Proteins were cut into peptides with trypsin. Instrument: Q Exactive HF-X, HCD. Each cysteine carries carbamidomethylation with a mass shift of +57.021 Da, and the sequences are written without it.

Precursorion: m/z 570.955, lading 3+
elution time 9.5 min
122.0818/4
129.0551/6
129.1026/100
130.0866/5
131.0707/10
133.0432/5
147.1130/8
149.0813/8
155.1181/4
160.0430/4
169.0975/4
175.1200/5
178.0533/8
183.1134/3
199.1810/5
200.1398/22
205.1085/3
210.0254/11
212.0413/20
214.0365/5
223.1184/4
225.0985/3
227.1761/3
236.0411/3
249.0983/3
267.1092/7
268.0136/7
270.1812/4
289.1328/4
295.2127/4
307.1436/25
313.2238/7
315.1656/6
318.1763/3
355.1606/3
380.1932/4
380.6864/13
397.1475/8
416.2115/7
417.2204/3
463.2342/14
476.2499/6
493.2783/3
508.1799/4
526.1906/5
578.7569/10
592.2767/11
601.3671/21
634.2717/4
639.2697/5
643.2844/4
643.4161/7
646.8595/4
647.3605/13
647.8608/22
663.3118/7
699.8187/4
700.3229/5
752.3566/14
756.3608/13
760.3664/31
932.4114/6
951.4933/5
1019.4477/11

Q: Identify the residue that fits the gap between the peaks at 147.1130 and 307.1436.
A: The two peaks differ by 160.0306; this matches cysteine (C) with carbamidomethylation, residue mass 160.0306.

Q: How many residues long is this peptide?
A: A total of 16 residues.

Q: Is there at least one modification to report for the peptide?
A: Negative.

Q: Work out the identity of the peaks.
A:
147.1130: y1 +K
307.1436: y2 +C
463.2342: y4 +GV
592.2767: y5 +E
663.3118: y6 +A
760.3664: y7 +P
380.6864: y7 2+
932.4114: y9 +GD
1019.4477: y10 +S
578.7569: y11 2+ +H
643.2844: y12 2+ +E
699.8187: y13 2+ +I
756.3608: y14 2+ +I
200.1398: b2 +AK
313.2238: b3 +I
951.4933: b9
476.2499: b9 2+
129.1026: y1-H2O
130.0866: y1-NH3
289.1328: y2-H2O
634.2717: y12-H2O 2+
183.1134: b2-NH3
295.2127: b3-H2O
355.1606: int(PAEG)
380.1932: int(IEH)
397.1475: int(HSGD)
493.2783: int(IIEH)
133.0432: C(cam) immonium
700.3229: y13 2+ M+1

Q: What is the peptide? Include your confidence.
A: AKIIEHSGDPAEGVCK
ID confidence: 0.99
Runners-up: none

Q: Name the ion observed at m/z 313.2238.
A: You are looking at b3 at m/z 313.2238, which corresponds to the first 3 residues (AKI), charge 1+.

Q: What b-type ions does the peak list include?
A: b2, b3 and b9.

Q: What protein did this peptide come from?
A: Nephrocystin-3 (Nphp3, Q7TNH6), residues 420 to 435.

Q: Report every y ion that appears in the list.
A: y1, y2, y4, y5, y6, y7, y9, y10, y11, y12, y13 and y14.